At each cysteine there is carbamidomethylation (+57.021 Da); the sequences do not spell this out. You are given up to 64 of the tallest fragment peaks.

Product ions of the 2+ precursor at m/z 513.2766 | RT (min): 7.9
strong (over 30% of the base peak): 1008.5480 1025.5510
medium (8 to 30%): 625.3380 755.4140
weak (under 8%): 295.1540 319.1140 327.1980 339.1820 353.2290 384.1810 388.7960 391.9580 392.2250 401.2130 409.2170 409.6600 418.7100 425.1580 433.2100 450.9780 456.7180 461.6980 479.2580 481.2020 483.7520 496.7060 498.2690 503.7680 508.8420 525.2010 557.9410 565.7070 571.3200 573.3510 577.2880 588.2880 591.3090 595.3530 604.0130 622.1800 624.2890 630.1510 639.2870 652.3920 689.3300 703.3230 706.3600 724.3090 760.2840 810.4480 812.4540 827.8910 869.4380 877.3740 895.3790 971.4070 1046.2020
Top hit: NRPSGIPER (doubtful, 30%)
Precursor neutral mass: 1024.539 Da
What each peak is:
y3	401.2130
y5	571.3200
y7	755.4140
b6	625.3380
y3-17	384.1810
precursor	1025.5510

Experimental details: The sample comes from Homo sapiens. Protein digestion was performed with trypsin. MS used: maXis.